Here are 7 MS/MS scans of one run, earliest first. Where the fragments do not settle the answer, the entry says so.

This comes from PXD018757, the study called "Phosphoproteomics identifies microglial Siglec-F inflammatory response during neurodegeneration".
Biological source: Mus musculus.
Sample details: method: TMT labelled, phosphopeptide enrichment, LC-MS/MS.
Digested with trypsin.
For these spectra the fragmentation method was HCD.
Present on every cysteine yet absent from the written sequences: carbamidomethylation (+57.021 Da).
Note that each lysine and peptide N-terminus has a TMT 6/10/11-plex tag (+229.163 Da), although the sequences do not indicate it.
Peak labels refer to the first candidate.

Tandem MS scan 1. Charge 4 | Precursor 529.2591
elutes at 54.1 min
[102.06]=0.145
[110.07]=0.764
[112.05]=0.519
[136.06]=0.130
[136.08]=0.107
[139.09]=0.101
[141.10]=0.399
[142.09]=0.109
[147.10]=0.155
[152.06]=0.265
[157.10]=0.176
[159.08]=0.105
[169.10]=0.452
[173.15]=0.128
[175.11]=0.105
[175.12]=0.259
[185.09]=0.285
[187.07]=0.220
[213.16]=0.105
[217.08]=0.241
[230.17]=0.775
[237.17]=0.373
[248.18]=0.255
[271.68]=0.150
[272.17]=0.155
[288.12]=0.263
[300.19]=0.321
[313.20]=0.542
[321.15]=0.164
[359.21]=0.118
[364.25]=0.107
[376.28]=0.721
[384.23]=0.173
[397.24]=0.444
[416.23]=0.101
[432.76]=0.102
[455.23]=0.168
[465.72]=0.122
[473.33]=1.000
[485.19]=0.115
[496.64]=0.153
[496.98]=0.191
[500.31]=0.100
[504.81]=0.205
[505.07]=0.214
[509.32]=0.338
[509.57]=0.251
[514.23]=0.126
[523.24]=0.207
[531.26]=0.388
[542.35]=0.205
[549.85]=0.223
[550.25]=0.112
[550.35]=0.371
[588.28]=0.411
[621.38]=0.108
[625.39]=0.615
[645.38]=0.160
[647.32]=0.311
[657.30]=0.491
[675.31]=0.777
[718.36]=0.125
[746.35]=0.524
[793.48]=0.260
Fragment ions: y1 = 376.28, y2 = 473.33, y2^2 = 237.17, y6^2 = 455.23, b1 = 359.21, b2 = 416.23, b3 = 531.26, b4 = 588.28, b5 = 675.31, b6 = 746.35, y3-H3PO4 = 542.35, y3-H3PO4^2 = 271.68, b5-H2O = 657.30, a5 = 647.32, a6 = 718.36, internal-TDA = 288.12, immonium E = 102.06, cleaved tag = 230.17
Candidate sequences:
* EGDGSATTDAAPATS[+79.9663]PK (prob. 0.95)
From protein: Neuromodulin (Gap43, P06837); Species: Mus musculus; Order not fixed by the main ion series: T7-A11, P12-S15

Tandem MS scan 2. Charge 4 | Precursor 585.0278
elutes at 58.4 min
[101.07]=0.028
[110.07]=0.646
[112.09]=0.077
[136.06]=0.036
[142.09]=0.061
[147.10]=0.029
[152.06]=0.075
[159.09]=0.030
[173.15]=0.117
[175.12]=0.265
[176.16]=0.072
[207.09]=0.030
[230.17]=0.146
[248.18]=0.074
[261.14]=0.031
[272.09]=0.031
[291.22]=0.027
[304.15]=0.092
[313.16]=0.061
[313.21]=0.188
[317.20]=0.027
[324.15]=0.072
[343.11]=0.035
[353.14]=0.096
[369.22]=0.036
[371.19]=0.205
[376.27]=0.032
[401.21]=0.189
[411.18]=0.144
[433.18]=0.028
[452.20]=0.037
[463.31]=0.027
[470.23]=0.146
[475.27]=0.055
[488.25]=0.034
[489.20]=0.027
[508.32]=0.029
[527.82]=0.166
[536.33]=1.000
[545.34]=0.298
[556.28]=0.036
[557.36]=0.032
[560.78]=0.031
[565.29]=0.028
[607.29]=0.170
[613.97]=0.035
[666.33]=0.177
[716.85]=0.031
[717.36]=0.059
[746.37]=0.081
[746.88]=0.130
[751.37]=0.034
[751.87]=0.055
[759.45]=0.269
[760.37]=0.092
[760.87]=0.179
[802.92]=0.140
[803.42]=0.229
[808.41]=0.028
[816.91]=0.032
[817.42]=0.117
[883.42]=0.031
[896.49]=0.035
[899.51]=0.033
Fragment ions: y1 = 175.12, y3 = 401.21, y5^2 = 353.14, b1 = 317.20, b3 = 475.27, b10^2 = 666.33, b11^2 = 716.85, b12^2 = 760.37, b13^2 = 816.91, y4-H3PO4 = 470.23, y5-H3PO4 = 607.29, y5-H3PO4^2 = 304.15, b12-H2O^2 = 751.37, immonium H = 110.07, immonium R-NH3 = 112.09, cleaved tag = 230.17, b12-H2O^2+i = 751.87
Candidate sequences:
* SASTNCLRPDTSLHS[+79.9663]PER (prob. 0.99)
From protein: Regulating synaptic membrane exocytosis protein 1 (Rims1, Q99NE5); Species: Mus musculus; Order not fixed by the main ion series: A2-S3, T4-D10, H14-S15, P16-E17

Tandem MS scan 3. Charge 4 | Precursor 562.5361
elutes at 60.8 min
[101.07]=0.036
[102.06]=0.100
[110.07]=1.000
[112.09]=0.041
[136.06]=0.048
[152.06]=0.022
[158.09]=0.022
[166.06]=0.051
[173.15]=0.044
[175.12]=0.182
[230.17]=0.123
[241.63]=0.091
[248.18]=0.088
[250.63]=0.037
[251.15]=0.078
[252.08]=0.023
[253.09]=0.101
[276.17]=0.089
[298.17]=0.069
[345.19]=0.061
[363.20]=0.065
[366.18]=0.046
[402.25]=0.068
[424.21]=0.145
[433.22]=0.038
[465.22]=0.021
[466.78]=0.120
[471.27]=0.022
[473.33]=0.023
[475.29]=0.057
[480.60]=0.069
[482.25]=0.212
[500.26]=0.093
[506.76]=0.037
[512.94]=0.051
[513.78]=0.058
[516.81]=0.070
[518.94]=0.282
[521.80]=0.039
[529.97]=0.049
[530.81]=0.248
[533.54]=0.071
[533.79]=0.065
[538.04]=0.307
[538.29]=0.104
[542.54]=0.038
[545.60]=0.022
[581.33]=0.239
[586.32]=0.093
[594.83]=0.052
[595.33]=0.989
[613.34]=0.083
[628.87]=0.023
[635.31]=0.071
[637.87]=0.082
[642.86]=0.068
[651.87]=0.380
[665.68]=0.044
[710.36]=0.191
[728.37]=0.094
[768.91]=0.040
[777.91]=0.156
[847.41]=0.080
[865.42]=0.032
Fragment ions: y1 = 175.12, y2 = 276.17, y3 = 363.20, y4 = 500.26, y4^2 = 250.63, y5 = 613.34, y6 = 728.37, y7 = 865.42, y7^2 = 433.22, b4^2 = 506.76, b6^2 = 635.31, b9^3 = 545.60, y1-NH3 = 158.09, y3-H2O = 345.19, y4-H2O = 482.25, y4-H2O^2 = 241.63, y5-H2O = 595.33, y5-H2O^2 = 298.17, y6-H2O = 710.36, y7-H2O = 847.41, y7-H2O^2 = 424.21, b5-H3PO4^2 = 521.80, b6-H3PO4^2 = 586.32, b7-H3PO4^2 = 642.86, b9-H3PO4^2 = 768.91, p-H3PO4^4 = 538.04, internal-LH = 251.15, internal-HD = 253.09, internal-LHD = 366.18, immonium Q = 101.07, immonium E = 102.06, immonium H = 110.07, immonium R-NH3 = 112.09, cleaved tag = 230.17, p-H3PO4^4+i = 538.29
Candidate sequences:
* S[+79.9663]KEEQELHDIHSTR (prob. 0.75)
* SKEEQELHDIHS[+79.9663]TR (prob. 0.25)
From protein: Neuronal membrane glycoprotein M6-a (Gpm6a, P35802); Species: Mus musculus

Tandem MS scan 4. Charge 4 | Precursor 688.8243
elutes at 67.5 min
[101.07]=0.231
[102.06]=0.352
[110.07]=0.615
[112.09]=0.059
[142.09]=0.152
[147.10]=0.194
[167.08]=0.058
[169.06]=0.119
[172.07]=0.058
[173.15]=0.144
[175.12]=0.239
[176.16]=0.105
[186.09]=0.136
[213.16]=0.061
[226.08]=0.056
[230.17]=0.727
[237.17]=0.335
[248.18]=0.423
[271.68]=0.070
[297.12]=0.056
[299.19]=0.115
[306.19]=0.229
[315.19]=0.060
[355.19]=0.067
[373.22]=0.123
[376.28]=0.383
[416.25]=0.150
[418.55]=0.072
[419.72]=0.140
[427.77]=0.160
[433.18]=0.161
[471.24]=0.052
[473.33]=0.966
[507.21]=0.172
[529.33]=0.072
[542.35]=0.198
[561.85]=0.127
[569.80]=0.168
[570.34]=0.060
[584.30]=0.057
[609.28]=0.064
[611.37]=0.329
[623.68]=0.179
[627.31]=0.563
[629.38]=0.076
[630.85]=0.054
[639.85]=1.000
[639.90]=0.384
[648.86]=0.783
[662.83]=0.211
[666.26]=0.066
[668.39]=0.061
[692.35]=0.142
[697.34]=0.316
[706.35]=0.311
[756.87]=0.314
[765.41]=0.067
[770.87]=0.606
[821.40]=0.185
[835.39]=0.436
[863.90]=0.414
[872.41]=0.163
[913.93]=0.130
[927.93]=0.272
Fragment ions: y1 = 376.28, y2 = 473.33, y2^2 = 237.17, b1 = 416.25, b2 = 529.33, b8^2 = 569.80, b9^2 = 627.31, b9^3 = 418.55, b10^2 = 662.83, b11^2 = 706.35, b11^3 = 471.24, b12^2 = 770.87, b13^2 = 835.39, b14^2 = 863.90, b15^2 = 927.93, y3-H3PO4 = 542.35, y3-H3PO4^2 = 271.68, y4-H3PO4 = 629.38, y4-H3PO4^2 = 315.19, b11-H2O^2 = 697.34, internal-NG = 172.07, internal-GQ = 186.09, immonium Q = 101.07, immonium E = 102.06, immonium H = 110.07, immonium R-NH3 = 112.09, cleaved tag = 230.17
Candidate sequences:
* WLHSGRGDDASEEGQNGSS[+79.9663]PK (prob. 0.98)
From protein: Alpha-adducin (Add1, Q9QYC0); Species: Mus musculus; Order not fixed by the main ion series: H3-D8, N16-S19

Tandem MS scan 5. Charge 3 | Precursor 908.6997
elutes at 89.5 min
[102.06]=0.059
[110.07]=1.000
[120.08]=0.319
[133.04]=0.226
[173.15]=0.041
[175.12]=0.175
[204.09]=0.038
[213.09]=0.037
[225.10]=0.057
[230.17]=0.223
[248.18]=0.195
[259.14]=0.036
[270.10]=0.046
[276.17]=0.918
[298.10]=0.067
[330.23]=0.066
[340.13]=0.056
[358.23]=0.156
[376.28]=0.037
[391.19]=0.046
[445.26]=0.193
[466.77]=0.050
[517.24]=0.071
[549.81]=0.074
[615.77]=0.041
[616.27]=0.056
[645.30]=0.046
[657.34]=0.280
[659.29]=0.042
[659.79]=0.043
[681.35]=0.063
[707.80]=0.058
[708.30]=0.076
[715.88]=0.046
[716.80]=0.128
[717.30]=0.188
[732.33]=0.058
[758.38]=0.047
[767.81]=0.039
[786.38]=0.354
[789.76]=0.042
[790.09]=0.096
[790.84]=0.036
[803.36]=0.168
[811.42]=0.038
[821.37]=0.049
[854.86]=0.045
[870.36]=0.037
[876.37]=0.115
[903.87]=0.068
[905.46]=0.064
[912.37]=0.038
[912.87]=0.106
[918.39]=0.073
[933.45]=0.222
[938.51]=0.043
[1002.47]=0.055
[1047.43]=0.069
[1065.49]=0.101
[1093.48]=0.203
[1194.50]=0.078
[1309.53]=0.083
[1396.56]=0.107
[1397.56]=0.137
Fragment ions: y1 = 175.12, y2 = 276.17, y3 = 391.19, b1 = 358.23, b2 = 445.26, b4 = 657.34, b5 = 786.38, b6 = 933.45, b7 = 1093.48, b8^2 = 615.77, b9^2 = 659.29, b10^2 = 716.80, b12^2 = 854.86, b13^2 = 912.37, y2-NH3 = 259.14, y5-H3PO4 = 517.24, y6-H3PO4 = 645.30, y7-H3PO4 = 732.33, y8-H3PO4 = 803.36, y9-H3PO4 = 918.39, y10-H3PO4 = 1047.43, y11-H3PO4 = 1194.50, y12-H3PO4 = 1309.53, y13-H3PO4 = 1396.56, b10-H2O^2 = 707.80, a1 = 330.23, a5 = 758.38, a6 = 905.46, a7 = 1065.49, internal-PD = 213.09, internal-HS = 225.10, internal-CH-CO = 270.10, internal-CH = 298.10, internal-HSD = 340.13, immonium E = 102.06, immonium H = 110.07, immonium F = 120.08, immonium C(cam) = 133.04, cleaved tag = 230.17, b8^2+i = 616.27, b9^2+i = 659.79, b10-H2O^2+i = 708.30, b10^2+i = 717.30, y13-H3PO4+i = 1397.56
Candidate sequences:
* QSPDEFCHSDFEDASQGS[+79.9663]DTR (prob. 0.95)
From protein: BTB/POZ domain-containing protein KCTD16 (Kctd16, Q5DTY9); Species: Mus musculus; Order not fixed by the main ion series: P3-D4, F11-E12, A14-S18

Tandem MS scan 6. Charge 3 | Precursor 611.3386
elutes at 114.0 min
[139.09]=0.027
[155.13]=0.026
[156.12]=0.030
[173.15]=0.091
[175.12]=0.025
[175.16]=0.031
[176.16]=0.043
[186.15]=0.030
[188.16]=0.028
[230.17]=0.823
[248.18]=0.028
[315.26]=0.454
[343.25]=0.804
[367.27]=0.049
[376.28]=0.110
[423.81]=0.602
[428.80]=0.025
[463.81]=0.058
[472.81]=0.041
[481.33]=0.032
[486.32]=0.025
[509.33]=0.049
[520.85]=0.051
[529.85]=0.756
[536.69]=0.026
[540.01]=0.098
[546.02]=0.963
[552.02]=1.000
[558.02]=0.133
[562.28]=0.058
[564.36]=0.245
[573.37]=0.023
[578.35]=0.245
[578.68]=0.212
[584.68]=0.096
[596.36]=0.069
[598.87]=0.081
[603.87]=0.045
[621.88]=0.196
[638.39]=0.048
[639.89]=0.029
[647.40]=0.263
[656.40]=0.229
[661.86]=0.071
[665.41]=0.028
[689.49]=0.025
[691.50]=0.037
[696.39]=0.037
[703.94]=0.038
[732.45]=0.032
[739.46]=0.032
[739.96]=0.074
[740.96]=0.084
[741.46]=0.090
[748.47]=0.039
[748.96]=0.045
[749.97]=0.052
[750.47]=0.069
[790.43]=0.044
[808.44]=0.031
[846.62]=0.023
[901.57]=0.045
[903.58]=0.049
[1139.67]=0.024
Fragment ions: y1 = 376.28, y2^2 = 367.27, y3 = 846.62, y3^2 = 423.81, y4^2 = 481.33, y5^2 = 529.85, b1 = 343.25, y4-NH3^2 = 472.81, y5-H2O^2 = 520.85, y6-H3PO4^2 = 564.36, y8-H3PO4^2 = 696.39, b3-H3PO4 = 509.33, a1 = 315.26, p-H3PO4^3 = 578.68, cleaved tag = 230.17
Candidate sequences:
* IPS[+79.9663]S[+79.9663]PDLKK (prob. 0.99)
From protein: Potassium voltage-gated channel subfamily A member 2 (Kcna2, P63141); Species: Mus musculus; Order not fixed by the main ion series: P2-S4

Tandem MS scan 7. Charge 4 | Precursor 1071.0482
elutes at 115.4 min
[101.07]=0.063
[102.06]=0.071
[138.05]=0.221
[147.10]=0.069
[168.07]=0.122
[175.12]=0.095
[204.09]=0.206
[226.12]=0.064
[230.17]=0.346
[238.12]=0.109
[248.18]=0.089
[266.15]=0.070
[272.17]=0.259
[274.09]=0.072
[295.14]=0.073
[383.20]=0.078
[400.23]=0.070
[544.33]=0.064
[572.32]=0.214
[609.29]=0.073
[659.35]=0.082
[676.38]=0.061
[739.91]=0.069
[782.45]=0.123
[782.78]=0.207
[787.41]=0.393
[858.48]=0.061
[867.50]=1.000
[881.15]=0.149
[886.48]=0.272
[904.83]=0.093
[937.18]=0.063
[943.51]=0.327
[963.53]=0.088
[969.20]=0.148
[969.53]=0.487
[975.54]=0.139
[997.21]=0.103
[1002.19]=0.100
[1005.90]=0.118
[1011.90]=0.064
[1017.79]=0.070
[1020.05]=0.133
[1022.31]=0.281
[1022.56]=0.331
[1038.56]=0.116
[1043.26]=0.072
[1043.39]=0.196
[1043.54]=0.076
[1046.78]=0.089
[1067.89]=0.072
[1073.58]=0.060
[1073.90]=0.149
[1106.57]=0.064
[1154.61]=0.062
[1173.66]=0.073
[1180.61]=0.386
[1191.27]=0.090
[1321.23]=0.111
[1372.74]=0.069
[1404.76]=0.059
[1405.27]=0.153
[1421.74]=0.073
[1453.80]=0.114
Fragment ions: y1 = 175.12, y3 = 400.23, y8 = 867.50, y20^3 = 782.45, b4 = 572.32, b5 = 659.35, b6 = 787.41, b7 = 886.48, b8 = 943.51, y3-NH3 = 383.20, y25-H3PO4^2 = 1404.76, b11-H3PO4 = 1180.61, a4 = 544.33, a7 = 858.48, internal-PPA = 266.15, immonium Q = 101.07, immonium E = 102.06, cleaved tag = 230.17, y20^3+i = 782.78, y25-H3PO4^2+i = 1405.27
Candidate sequences:
* GEGVSQVGPGT[+79.9663]PPAPES[+79.9663]PRKPISGVQGNDPGISLPQR (prob. 0.60)
* GEGVSQVGPGT[+79.9663]PPAPESPRKPIS[+79.9663]GVQGNDPGISLPQR (prob. 0.25)
From protein: 182 kDa tankyrase-1-binding protein (Tnks1bp1, P58871); Species: Mus musculus